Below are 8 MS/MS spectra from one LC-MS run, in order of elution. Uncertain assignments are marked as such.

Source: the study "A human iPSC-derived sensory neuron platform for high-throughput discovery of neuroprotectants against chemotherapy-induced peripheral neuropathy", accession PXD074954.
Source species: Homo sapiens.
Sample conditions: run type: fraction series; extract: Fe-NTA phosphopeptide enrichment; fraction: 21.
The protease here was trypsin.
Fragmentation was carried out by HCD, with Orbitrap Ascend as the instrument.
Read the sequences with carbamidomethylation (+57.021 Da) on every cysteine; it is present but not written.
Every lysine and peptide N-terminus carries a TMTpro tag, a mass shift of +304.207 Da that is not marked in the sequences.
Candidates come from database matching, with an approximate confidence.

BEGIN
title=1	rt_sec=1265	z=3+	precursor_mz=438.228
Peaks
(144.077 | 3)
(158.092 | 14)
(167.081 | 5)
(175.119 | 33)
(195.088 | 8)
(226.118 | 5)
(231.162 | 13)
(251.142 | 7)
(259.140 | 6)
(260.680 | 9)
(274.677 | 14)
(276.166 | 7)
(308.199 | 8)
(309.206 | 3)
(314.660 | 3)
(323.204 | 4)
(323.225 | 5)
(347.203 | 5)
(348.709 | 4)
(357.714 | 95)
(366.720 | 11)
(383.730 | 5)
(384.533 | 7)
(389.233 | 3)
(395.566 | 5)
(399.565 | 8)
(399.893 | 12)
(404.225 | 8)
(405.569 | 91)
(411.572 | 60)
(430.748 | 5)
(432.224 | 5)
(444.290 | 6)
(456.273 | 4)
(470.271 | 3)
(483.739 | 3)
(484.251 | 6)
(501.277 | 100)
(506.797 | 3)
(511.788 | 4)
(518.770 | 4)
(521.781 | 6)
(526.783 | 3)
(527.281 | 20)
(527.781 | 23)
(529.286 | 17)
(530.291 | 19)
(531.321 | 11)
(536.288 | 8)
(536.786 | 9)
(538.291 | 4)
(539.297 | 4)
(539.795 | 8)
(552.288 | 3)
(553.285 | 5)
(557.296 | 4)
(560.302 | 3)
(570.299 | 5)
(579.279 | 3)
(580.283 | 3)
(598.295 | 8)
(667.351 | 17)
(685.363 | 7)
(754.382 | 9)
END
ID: RSPS(+79.97)PGATR [99%]
Precursor neutral mass: 1311.662 Da
Interpreted peaks: y5 501.277, b4-H3PO4^2 357.714, p-H3PO4^3 405.569, y1 175.119, y7-H3PO4 667.351, b2^2 274.677, y1-NH3 158.092, b1^2 231.162, b2-NH3 531.321, y8-H3PO4 754.382, y4 404.225, y5^2 251.142, y2 276.166, y5-NH3 484.251, y2-NH3 259.140, y3 347.203, y6-H3PO4 570.299, p-H2O^3 432.224, int(PGA) 226.118, b3^2 323.204, b7-H3PO4^2 470.271, b6^2 483.739

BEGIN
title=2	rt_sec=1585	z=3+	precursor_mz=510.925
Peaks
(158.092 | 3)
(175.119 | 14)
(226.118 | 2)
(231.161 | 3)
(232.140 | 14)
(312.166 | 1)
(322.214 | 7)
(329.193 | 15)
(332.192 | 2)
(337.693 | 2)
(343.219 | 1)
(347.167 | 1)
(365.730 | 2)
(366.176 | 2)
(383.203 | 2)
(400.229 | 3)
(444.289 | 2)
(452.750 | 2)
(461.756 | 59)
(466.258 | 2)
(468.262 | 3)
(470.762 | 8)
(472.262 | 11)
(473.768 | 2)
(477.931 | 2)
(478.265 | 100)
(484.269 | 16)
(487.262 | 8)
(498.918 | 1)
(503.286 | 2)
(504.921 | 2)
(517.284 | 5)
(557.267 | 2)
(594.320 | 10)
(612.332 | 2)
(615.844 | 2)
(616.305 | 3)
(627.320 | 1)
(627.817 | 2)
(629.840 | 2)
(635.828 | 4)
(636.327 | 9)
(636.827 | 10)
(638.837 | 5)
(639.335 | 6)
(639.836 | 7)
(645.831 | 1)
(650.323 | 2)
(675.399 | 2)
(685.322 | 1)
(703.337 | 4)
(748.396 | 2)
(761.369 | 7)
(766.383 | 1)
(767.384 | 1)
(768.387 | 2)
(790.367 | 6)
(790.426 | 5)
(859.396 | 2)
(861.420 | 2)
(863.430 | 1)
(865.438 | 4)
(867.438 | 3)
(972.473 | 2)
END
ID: RLS(+79.97)SSESPQR [98%]
Precursor neutral mass: 1529.753 Da
Interpreted peaks: p-H3PO4^3 478.265, y1 175.119, y4 487.262, b3-H3PO4^2 322.214, y7 790.367, b7-H3PO4^2 517.284, y6 703.337, y1-NH3 158.092, b1^2 231.161, y5 616.305, y3 400.229, b6-H3PO4^2 473.768, y8-H3PO4 859.396, b7-H2O^2 557.267, y9-H3PO4 972.473, p-H2O^3 504.921, b4-H3PO4^2 365.730, b9-H3PO4^2 629.840, y3-NH3 383.203, int(PQ) 226.118, y6-H2O 685.322

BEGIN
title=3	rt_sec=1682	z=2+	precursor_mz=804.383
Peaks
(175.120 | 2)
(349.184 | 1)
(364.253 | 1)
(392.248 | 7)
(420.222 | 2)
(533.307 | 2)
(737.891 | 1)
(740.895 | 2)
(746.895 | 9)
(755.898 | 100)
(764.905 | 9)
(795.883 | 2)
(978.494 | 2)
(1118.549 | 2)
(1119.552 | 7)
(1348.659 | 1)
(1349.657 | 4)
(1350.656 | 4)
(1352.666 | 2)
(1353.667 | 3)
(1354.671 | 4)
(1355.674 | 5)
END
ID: SPS(+79.97)SSTGSIASSR [20%] / SPSS(+79.97)STGSIASSR [20%] / SPSSS(+79.97)TGSIASSR [20%] / SPSSSTGS(+79.97)IASSR [15%] / another sequence or form [25%]
Localization is not certain.
Precursor neutral mass: 1606.751 Da
Interpreted peaks, assuming the first: b1 392.248, y1 175.120, y5 533.307, y12-H3PO4 1118.549, y4 420.222, a1 364.253, y3 349.184

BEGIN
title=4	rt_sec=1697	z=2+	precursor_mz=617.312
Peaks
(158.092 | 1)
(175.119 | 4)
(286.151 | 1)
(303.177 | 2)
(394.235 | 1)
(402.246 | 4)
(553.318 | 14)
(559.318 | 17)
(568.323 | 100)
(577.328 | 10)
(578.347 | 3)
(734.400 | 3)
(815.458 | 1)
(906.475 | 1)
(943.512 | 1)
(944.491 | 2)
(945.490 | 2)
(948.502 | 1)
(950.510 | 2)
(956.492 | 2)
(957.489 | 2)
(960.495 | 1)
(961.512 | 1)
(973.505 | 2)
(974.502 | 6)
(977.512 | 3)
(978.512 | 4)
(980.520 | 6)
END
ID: SSVSS(+79.97)VGAR [50%] / SSVS(+79.97)SVGAR [45%]
Localization is not certain.
Precursor neutral mass: 1232.609 Da
Interpreted peaks, assuming the first: p-H3PO4^2 568.323, y4 402.246, y1 175.119, b5-H3PO4 734.400, b3 578.347, y3 303.177, b8-H3PO4 961.512, y1-NH3 158.092, y3-NH3 286.151

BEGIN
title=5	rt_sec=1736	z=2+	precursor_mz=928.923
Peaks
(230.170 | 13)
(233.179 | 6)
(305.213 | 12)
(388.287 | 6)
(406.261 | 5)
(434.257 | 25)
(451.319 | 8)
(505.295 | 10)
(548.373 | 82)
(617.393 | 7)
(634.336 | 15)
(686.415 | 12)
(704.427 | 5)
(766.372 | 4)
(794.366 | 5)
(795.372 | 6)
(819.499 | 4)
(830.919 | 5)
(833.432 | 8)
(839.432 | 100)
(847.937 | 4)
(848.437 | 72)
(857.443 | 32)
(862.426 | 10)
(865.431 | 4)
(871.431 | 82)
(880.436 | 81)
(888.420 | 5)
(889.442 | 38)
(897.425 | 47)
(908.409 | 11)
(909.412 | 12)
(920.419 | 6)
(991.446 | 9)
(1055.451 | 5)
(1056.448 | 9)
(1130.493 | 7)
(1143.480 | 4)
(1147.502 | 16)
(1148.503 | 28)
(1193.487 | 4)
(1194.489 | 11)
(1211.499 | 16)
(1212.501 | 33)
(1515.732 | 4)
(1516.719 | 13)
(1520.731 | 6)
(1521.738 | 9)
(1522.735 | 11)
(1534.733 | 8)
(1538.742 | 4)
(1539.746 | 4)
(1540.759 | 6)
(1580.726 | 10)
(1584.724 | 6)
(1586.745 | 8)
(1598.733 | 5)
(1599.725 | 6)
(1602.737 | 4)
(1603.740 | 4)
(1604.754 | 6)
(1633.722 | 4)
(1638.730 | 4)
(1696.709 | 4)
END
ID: EAECNM(+15.99)SS(+79.97)PK [95%] / EAECNM(+15.99)S(+79.97)SPK [5%]
Localization is not certain.
Precursor neutral mass: 1855.831 Da
Interpreted peaks, assuming the first: y2 548.373, b1 434.257, b8-H3PO4 1211.499, b3 634.336, b5 13C 909.412, cleaved tag 305.213, b5 908.409, b2 505.295, b6-CH4SO 991.446, y1 451.319, y3-H3PO4 617.393, b6 1055.451, b4 794.366, y4-H3PO4 704.427, a1 406.261, a4 766.372

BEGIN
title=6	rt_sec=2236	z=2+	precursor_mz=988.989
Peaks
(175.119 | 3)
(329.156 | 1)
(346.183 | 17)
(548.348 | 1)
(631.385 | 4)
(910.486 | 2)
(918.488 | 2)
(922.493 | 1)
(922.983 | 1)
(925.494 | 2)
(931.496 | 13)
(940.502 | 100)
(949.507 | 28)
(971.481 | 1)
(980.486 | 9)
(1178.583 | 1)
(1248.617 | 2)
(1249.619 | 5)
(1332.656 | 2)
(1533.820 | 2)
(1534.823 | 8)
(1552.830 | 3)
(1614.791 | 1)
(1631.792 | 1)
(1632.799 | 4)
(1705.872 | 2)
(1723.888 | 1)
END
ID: SRT(+79.97)ASLTSAASVDGNR [75%] / S(+79.97)RTASLTSAASVDGNR [10%] / another sequence or form [15%]
Localization is not certain.
Precursor neutral mass: 1975.963 Da
Interpreted peaks, assuming the first: y3 346.183, b3-H3PO4 631.385, y1 175.119, b13-H3PO4 1533.820, y13 1248.617, b13 1631.792, b2 548.348, y3-NH3 329.156

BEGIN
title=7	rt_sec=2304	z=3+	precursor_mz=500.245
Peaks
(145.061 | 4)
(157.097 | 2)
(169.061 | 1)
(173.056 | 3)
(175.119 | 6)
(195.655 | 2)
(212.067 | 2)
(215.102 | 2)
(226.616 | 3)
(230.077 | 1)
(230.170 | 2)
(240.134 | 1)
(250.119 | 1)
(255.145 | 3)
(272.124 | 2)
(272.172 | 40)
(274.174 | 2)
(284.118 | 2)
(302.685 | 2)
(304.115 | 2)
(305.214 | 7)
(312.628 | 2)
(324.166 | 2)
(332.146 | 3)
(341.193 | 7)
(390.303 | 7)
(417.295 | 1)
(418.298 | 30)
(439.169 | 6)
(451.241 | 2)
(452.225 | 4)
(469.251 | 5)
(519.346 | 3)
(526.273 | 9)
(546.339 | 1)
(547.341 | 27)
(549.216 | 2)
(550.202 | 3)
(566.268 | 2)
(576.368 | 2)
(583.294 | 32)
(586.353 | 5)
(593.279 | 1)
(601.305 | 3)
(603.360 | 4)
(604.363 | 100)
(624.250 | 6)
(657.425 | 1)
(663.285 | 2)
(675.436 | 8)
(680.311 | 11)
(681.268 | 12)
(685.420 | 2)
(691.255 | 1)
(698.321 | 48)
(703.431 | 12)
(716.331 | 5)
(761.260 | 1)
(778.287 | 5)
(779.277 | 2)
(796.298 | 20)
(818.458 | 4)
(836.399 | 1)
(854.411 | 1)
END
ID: LEGVDGGQS(+79.97)PR [99%]
Precursor neutral mass: 1497.713 Da
Interpreted peaks: b3 604.363, y7-H3PO4 698.321, y2 272.172, y6-H3PO4 583.294, b1 418.298, b2 547.341, y7 796.298, y6 681.268, b4 703.431, y5-H3PO4 526.273, a4 675.436, a1 390.303, y3-H3PO4 341.193, cleaved tag 305.214, y1 175.119, y5 624.250, y3 439.169, y4-H3PO4 469.251, y7-H2O 778.287, b3-H2O 586.353, b5 818.458, int(DG-CO) 145.061, y4-NH3 550.202, int(DG) 173.056, y2-NH3 255.145, a2 519.346, int(GVD) 272.124, a3 576.368, int(GV) 157.097, int(VD) 215.102, y5-NH3^2 304.115, y4-H2O 549.216, b4-H2O 685.420, y7-NH3 779.277, y5^2 312.628, y4^2 284.118, y9-H3PO4 854.411, int(DGG) 230.077

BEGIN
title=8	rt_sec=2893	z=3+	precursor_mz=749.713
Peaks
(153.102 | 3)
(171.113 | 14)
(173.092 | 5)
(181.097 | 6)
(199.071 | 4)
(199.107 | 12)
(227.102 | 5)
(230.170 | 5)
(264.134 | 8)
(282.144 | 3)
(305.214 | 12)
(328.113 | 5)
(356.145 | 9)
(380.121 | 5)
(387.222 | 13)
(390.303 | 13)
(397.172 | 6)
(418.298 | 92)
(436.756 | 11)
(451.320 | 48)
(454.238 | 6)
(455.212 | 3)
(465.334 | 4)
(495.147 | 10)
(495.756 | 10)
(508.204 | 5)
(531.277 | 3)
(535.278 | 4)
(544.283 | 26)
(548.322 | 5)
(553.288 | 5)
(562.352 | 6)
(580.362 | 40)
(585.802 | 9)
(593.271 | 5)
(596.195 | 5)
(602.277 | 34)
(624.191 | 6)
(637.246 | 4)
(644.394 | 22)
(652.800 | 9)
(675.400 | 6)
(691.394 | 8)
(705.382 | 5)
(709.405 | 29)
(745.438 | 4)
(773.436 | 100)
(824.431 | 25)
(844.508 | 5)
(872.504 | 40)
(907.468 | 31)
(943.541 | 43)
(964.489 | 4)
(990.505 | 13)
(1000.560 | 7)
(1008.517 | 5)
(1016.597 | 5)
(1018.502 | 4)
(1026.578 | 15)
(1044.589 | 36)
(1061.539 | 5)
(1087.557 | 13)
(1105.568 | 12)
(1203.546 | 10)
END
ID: LPEEVATPTT(+79.97)DEEK [95%]
Precursor neutral mass: 2246.117 Da
Interpreted peaks: b4 773.436, b1 418.298, y1 451.320, b6 943.541, b5 872.504, y2 580.362, b7 1044.589, y7^2 602.277, y5-H3PO4 907.468, y3 709.405, y4 824.431, b3 644.394, b7-H2O 1026.578, int(VA) 171.113, a1 390.303, cleaved tag 305.214, int(TP) 199.107, y7-H3PO4 1105.568, int(PTT(+79.97)D) 495.147, y7 1203.546, y8^2 652.800, int(PEE) 356.145, y3-H2O 691.394, y2-H2O 562.352, int(TP-H2O) 181.097, int(PTT(+79.97)DE) 624.191, y5-H3PO4^2 454.238, y7-H3PO4^2 553.288, y7-H2O^2 593.271, int(PE) 227.102, a7 1016.597, int(PTT(+79.97)) 380.121, y6-H3PO4 1008.517, a5 844.508, int(AT) 173.092, a4 745.438, int(PEEV) 455.212